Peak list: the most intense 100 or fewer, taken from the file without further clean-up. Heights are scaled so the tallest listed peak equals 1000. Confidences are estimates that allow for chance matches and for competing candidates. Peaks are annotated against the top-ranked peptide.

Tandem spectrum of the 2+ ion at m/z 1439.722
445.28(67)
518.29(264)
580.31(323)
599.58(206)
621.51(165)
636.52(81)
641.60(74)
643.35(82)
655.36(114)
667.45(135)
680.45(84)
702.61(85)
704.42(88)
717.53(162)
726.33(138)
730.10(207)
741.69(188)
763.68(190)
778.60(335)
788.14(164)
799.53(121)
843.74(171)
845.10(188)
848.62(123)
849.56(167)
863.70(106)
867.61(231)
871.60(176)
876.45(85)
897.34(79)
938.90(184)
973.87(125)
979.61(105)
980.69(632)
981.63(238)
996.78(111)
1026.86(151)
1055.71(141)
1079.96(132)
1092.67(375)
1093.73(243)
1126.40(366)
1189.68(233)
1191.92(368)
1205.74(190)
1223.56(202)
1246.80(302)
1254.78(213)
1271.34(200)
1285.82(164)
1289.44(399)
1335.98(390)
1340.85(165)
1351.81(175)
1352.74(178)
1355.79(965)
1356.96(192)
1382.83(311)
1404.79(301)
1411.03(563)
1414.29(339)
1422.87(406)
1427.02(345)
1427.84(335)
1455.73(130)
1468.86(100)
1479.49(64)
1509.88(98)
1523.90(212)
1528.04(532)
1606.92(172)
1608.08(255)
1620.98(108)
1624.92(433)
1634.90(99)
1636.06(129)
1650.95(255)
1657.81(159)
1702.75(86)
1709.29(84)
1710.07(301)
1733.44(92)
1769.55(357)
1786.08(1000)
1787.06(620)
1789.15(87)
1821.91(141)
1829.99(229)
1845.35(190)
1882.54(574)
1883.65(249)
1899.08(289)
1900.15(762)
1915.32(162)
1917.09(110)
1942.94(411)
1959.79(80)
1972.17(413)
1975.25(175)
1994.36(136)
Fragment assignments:
y5: 655.36
y7 +VL: 867.61
y8 +E: 996.78
y10 +EE: 1254.78
y11 +T: 1355.79
y12 +A: 1427.02
y13 +T: 1528.04
y15 +EE: 1786.08
y16 +L: 1899.08
y22(2+): 1289.44
b8: 843.74
b9 +H: 980.69
b12 +LEE: 1351.81
b14 +TA: 1523.90
b15 +T: 1624.92
y7-H2O: 849.56
y8-NH3: 979.61
y13-H2O: 1509.88
b15-H2O: 1606.92
b9+i: 981.63
b12+i: 1352.74
y11+i: 1356.96
y12+i: 1427.84
y15+i: 1787.06
Sequence: IGMISEIVHLEETATEEEVLNELNR[Label:13C(6)15N(4)] - 99%
PTMs: a heavy SILAC label on R25; Calculated monoisotopic mass: 2877.4305 Da; Matched intensity: 34%; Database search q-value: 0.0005; Protein match: Bifunctional protein FolD (folD, A6QFS2); Organism: Staphylococcus aureus; Order not shown by the fragments: I1-M3, I4-V8, V19-L20, N21-R25

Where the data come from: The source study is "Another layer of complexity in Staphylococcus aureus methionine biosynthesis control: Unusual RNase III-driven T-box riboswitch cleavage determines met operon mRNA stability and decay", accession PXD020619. The sample derives from Staphylococcus aureus subsp. aureus str. Newman. Sample details: strain: Newman; material: cells; medium: chemically defined medium without methionine; treatment: methionine addition after methionine deprivation; dose: 10 mM methionine. Digestion was done with trypsin. Fragments were measured at unit resolution, so match them within 0.5 m/z.